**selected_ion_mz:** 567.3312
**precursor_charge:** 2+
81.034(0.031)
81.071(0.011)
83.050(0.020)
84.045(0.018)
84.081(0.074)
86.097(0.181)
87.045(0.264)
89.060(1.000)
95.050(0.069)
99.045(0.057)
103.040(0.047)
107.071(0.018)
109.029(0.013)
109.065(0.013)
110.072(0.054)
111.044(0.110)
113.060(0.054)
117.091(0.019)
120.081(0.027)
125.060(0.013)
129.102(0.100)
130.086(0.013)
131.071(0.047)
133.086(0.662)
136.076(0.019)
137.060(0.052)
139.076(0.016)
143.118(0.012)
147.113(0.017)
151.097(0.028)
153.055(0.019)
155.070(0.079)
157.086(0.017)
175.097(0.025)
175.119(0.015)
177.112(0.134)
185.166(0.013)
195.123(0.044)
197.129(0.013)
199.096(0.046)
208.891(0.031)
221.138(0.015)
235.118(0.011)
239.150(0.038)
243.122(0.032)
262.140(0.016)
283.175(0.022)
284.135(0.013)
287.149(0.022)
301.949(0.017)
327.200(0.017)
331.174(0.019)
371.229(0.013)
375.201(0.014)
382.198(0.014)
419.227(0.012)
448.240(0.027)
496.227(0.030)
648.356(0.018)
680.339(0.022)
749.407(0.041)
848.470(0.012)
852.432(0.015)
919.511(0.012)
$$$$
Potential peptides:
* LTAVTSLSVDK: 90%
Elemental formula: C49H88N12O18; Calculated mass: 1132.6340 Da; Matched intensity: 13%; Measured neutral mass: 1132.648 Da; Cleavage: one end was not made by the enzyme; Order taken from the database: L1-T2, S6-L7, S8-V9
Peak annotations: 84.081 K-NH3 immonium, 86.097 L/I immonium, 129.102 y1-H2O+, 130.086 y1-NH3+, 147.113 y1+, 197.129 b2-H2O+, 262.140 y2+, 448.240 y4+, 648.356 y6+, 749.407 y7+, 848.470 y8+, 919.511 y9+

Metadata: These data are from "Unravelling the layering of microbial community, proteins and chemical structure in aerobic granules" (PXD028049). Sample conditions: organism: microbial community (aerobic granular sludge); extract: cation exchange resin layer extraction, protein. Protein digestion was performed with trypsin. Spectra from Q Exactive HF.